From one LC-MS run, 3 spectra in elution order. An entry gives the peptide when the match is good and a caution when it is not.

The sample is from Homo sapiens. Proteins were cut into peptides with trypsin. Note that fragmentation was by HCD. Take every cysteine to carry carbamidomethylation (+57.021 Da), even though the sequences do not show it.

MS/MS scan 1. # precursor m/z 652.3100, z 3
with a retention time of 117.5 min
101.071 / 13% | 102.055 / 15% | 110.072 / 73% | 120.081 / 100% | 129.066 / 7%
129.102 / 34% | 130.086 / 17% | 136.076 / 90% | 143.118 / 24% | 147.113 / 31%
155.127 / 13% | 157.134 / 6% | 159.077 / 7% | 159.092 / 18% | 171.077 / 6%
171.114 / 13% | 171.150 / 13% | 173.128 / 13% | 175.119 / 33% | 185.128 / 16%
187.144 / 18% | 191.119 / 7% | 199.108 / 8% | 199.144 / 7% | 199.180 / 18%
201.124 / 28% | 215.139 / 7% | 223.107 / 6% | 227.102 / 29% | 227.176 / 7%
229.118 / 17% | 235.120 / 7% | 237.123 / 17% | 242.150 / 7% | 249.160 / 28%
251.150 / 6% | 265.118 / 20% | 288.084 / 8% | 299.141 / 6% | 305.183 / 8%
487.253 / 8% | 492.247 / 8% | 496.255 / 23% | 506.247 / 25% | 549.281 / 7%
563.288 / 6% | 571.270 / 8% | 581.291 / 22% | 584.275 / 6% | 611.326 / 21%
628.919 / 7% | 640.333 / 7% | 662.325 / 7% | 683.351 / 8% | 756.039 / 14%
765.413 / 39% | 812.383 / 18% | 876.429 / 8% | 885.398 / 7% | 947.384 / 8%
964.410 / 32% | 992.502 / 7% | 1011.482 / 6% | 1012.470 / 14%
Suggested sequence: YLYHGN[Deamidated]TNPELAFESAK (prob. 50%); alternatively YLYHGNTN[Deamidated]PELAFESAK (prob. 40%)
These differ only in where the modification sits.
Measured neutral mass: 1953.908 Da
Fragment annotation for the leading candidate: 102.055 [Imm-E] | 110.072 [Imm-H] | 120.081 [Imm-F] | 129.102 [y1-H2O] | 130.086 [y1-NH3] | 136.076 [Imm-Y] | 147.113 [y1] | 157.134 [int. LA-CO] | 159.077 [int. SA] | 185.128 [int. LA] | 199.108 [int. PE-CO] | 201.124 [y2-NH3] | 227.102 [int. PE] | 249.160 [a2] | 305.183 [y3] | 487.253 [y9-H2O++] | 496.255 [y9++] | 563.288 [y5-H2O] | 581.291 [y5] | 765.413 [y7] | 876.429 [y8-H2O] | 947.384 [b8-NH3] | 964.410 [b8]

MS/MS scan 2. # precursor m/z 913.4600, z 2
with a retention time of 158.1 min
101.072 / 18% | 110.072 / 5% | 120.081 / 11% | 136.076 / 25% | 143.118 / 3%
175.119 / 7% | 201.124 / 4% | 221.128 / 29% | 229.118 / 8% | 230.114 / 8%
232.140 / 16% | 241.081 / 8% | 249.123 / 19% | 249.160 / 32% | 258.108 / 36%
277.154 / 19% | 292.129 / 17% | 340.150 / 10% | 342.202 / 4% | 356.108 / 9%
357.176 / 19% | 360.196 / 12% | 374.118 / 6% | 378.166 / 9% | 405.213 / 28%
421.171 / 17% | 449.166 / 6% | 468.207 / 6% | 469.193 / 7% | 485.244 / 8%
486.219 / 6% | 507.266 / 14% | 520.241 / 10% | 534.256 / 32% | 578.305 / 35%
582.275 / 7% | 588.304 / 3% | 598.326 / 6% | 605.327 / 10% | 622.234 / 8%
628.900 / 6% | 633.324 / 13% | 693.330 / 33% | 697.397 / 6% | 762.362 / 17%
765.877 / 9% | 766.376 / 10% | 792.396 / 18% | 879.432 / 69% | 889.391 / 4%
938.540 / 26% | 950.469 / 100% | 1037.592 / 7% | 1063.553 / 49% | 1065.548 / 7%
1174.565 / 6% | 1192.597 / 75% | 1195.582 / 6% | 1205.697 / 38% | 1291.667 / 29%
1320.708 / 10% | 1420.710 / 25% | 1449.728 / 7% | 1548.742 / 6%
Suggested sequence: LYQEVEIASVDAFQGR via the M+1 peak (prob. 90%)
PTMs: none | Formula: C81H125N21O27 | Calculated mass: 1823.9054 Da | Measured neutral mass: 1824.905 Da (M+1 peak)
Fragment annotation: 101.072 [Imm-Q] | 120.081 [Imm-F] | 136.076 [Imm-Y] | 175.119 [y1] | 201.124 [int. EV-CO] | 229.118 [int. EV] | 230.114 [int. QE-CO] | 232.140 [y2] | 249.160 [a2] | 258.108 [int. QE] | 277.154 [b2] | 292.129 [int. YQ] | 342.202 [int. VEI] | 357.176 [int. QEV] | 360.196 [y3] | 405.213 [b3] | 421.171 [int. YQE] | 486.219 [int. QEVE] | 507.266 [y4] | 520.241 [int. YQEV] | 534.256 [b4] | 578.305 [y5] | 605.327 [a5] | 633.324 [b5] | 693.330 [y6] | 762.362 [b6] | 765.877 [y14-H2O++] | 766.376 [y14-NH3++] | 792.396 [y7] | 879.432 [y8] | 950.469 [y9] | 1063.553 [y10] | 1192.597 [y11] | 1291.667 [y12] | 1420.710 [y13]

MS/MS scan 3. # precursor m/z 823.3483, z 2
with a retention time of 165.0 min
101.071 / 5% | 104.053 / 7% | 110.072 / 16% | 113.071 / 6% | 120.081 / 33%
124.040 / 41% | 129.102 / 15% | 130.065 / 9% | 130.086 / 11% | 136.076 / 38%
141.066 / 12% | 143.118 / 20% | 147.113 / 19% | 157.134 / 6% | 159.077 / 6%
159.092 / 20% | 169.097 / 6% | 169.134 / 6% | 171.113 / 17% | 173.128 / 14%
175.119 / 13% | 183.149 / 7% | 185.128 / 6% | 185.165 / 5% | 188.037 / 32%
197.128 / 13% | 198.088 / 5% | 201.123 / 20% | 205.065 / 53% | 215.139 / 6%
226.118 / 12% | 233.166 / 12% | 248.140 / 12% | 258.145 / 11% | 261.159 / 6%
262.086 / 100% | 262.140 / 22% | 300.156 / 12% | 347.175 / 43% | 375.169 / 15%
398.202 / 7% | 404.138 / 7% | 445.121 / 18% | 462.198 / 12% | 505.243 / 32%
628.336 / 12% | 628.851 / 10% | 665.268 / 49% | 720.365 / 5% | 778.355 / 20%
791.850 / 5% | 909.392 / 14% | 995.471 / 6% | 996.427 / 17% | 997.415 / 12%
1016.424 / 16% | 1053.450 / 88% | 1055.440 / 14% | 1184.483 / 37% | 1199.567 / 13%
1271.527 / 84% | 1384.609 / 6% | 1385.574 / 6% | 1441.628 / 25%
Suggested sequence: GM[Oxidation]GLSMGSMICGWDK (prob. 99%)
PTMs: oxidation on M2 | Formula: C67H108N18O22S4 | Calculated mass: 1644.6768 Da | Measured neutral mass: 1644.682 Da
Fragment annotation: 104.053 [Imm-M] | 129.102 [y1-H2O] | 130.086 [y1-NH3] | 141.066 [b2-CH4SO] | 143.118 [int. GL-CO] | 147.113 [y1] | 159.092 [Imm-W] | 171.113 [int. GL] | 173.128 [int. LS-CO] | 198.088 [b3-CH4SO] | 201.123 [int. LS] | 205.065 [b2] | 258.145 [int. GLS] | 262.086 [b3] | 262.140 [y2] | 347.175 [a4] | 375.169 [b4] | 398.202 [b5-CH4SO] | 404.138 [int. CGW] | 462.198 [b5] | 505.243 [y4] | 665.268 [y5] | 778.355 [y6] | 909.392 [y7] | 996.427 [y8] | 1053.450 [y9] | 1184.483 [y10] | 1271.527 [y11] | 1384.609 [y12] | 1441.628 [y13]